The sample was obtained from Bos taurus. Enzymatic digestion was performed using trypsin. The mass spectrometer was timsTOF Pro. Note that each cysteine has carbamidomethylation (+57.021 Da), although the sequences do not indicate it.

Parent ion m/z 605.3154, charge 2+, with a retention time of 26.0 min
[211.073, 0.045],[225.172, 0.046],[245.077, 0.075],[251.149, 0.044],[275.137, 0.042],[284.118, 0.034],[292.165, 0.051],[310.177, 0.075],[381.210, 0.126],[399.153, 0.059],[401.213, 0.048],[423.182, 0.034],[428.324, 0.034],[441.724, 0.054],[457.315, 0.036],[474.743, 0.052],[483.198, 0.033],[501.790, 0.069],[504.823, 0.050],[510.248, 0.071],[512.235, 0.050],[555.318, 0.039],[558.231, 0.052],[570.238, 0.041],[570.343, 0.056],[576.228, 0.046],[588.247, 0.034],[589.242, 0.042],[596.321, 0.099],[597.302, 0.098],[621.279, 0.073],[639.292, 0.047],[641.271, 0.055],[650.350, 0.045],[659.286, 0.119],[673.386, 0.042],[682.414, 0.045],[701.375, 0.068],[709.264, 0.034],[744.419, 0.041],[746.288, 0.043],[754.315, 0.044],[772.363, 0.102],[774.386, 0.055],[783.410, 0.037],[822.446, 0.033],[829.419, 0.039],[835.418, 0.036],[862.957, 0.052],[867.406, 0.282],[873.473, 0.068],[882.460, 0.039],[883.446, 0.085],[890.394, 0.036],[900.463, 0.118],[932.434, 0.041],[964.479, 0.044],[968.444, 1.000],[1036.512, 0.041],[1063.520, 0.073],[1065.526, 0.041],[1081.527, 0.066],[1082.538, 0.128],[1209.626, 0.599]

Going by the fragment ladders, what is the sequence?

The precursor sits at m/z 605.3154 with charge 2+, so the neutral mass is 1208.616 Da.

y ladder from the C-terminus, baseline water + proton = 19.018:
y2 310.177: +291.159 = possibly K + Y
y3 381.210: +71.033 = A
y4 510.248: +129.038 = E
y5 639.292: +129.044 = E
y6 754.315: +115.023 = D
y7 867.406: +113.091 = L/I
y8 968.444: +101.038 = T
y9 1081.527: +113.083 = L/I
What is left from the last y ion to MH+: 128.10 = K

b ions in order from the N-terminus, measured from a proton (1.007):
b 829.419: +828.412 = residues left unassigned
b 900.463: +71.044 = A
b 1063.520: +163.057 = Y
Mass difference, last b ion to MH+ minus H2O: 128.09 = K

The matching peptide is KLTLDEEAYK; 1208.629 Da is its calculated mass. Note that the steps do not separate L from I.

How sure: secure
Ion assignments: 245.077 internal-DE, 292.165 y2-H2O, 310.177 y2, 381.210 y3, 441.724 b8-H2O^2, 510.248 y4, 596.321 parent-H2O^2, 621.279 y5-H2O, 639.292 y5, 754.315 y6, 829.419 b7, 867.406 y7, 882.460 b8-H2O, 883.446 b8-NH3, 900.463 b8, 968.444 y8, 1063.520 b9, 1081.527 y9, 1209.626 parent